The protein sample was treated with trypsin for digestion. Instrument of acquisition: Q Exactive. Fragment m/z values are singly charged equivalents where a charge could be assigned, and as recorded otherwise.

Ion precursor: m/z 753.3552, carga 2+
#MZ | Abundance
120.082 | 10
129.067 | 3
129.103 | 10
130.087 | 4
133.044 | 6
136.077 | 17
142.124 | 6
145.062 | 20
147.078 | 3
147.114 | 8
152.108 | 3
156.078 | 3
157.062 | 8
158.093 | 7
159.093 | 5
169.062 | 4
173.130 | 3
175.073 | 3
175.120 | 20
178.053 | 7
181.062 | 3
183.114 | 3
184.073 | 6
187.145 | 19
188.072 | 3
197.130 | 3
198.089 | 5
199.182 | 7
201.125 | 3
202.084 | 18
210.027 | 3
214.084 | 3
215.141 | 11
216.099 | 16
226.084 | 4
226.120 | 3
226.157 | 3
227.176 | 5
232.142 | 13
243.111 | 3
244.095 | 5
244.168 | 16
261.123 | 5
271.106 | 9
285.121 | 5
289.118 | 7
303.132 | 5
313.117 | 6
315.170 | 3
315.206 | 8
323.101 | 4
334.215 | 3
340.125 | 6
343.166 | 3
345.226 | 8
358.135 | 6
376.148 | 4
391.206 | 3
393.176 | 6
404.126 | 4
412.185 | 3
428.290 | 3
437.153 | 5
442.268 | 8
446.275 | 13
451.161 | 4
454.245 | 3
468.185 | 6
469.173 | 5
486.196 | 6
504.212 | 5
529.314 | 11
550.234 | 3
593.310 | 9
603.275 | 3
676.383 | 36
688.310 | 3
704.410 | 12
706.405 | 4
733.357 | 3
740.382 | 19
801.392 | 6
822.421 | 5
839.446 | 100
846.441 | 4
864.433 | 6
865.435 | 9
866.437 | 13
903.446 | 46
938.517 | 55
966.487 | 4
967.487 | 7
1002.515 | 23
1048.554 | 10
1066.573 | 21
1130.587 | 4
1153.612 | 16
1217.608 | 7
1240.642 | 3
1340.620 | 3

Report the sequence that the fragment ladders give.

Neutral precursor mass: 1504.696 Da, from m/z 753.3552 at charge 2+.

In the y series, reading runs from the C-terminus and begins at water plus a proton (19.018):
y1 175.120: +156.102 = R
y2 232.142: +57.022 = G
y3 345.226: +113.084 = L/I
y4 446.275: +101.049 = T
y5 593.310: +147.035 = M(+15.99)
y6 740.382: +147.072 = F
y7 903.446: +163.064 = Y
y8 1002.515: +99.069 = V
y10 1217.608: +215.093 = maybe N + T, or Q + S; order not shown
Last y ion to whole peptide (MH+): 288.10 = maybe C(+57.02) + Q; order not shown

Starting from a proton (1.007), the b series reads from the N-terminus:
b2 145.062: +144.055 = maybe G + S; order not shown
b3 202.084: +57.022 = G
b4 289.118: +87.034 = S
b5 376.148: +87.030 = S
b6 504.212: +128.064 = Q
b7 603.275: +99.063 = V

Together the steps give [144.055]GSSQVYFM[Oxidation]TLGR, with each open stretch written as its mass. Mass does not tell L from I, so L stands for either.

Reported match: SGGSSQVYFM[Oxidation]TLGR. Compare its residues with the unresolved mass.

144.055 = SG (calculated 144.053)
Peptide mass: 1504.698 Da (calculated).

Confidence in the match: secure, 99%
Ions assigned:
175.120: y1
232.142: y2
345.226: y3
446.275: y4
593.310: y5
740.382: y6
903.446: y7
1002.515: y8
1217.608: y10
145.062: b2
202.084: b3
289.118: b4
376.148: b5
504.212: b6
603.275: b7
158.093: y1-NH3
529.314: y5-CH4SO
676.383: y6-CH4SO
839.446: y7-CH4SO
938.517: y8-CH4SO
1066.573: y9-CH4SO
1153.612: y10-CH4SO
1240.642: y11-CH4SO
184.073: b3-H2O
271.106: b4-H2O
358.135: b5-H2O
486.196: b6-H2O
261.123: a4
285.121: internal SSQ-H2O
303.132: internal SSQ
315.170: internal SQV
120.082: imm F
136.077: imm Y